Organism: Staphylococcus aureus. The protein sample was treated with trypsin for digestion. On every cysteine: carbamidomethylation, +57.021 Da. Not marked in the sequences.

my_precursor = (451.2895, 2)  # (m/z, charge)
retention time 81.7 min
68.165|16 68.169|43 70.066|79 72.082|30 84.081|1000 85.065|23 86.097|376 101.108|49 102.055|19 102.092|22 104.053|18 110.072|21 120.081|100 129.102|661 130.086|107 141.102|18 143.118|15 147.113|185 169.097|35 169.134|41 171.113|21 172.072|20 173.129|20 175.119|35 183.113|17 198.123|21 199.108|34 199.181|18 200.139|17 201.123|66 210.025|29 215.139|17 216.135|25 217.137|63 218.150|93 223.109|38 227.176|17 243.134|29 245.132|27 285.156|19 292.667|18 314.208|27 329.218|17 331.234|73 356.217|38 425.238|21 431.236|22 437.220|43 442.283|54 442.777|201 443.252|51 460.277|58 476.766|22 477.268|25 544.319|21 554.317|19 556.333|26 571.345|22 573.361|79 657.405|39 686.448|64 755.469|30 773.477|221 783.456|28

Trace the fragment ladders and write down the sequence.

Since the precursor at m/z 451.2895 has charge 2+, its neutral mass is 900.564 Da.

Series: y; read from: C-terminus; start: water plus a proton (19.018):
y1 147.113: +128.095 = K
y2 218.150: +71.037 = A
y3 331.234: +113.084 = L/I
y4 460.277: +129.043 = E
y5 573.361: +113.084 = L/I
y6 686.448: +113.087 = L/I
y7 773.477: +87.029 = S
Difference between MH+ and the last y ion: 128.09 = K

Series: b; read from: N-terminus; start: a proton (1.007):
b2 216.135: +215.128 = possibly K + S
b3 329.218: +113.083 = L/I
b5 571.345: +242.127 = possibly E + L/I, or K + N
b7 755.469: +184.124 = possibly A + L/I
(MH+ - H2O) less the final b ion: 128.09 = K

The match is the peptide KSIIELAK. Its calculated mass is 900.564 Da. Caveat: nothing in these steps tells L from I.

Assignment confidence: 0.99
Explained peaks:
immonium K-17	84.08
immonium L/I	86.10
a1	101.11
immonium E	102.06
y1-18	129.10
y1-17	130.09
y1	147.11
b2-18	198.12
b2-17	199.11
internal II-28	199.18
y2-18	200.14
y2-17	201.12
internal IE-28	215.14
b2	216.14
y2	218.15
internal II	227.18
internal IE	243.13
y3-17	314.21
b3	329.22
y3	331.23
internal IIE	356.22
precursor-18^2	442.28
precursor-17^2	442.78
y4-17	443.25
y4	460.28
b5-17	554.32
y5-17	556.33
b5	571.35
y5	573.36
y6	686.45
b7	755.47
y7	773.48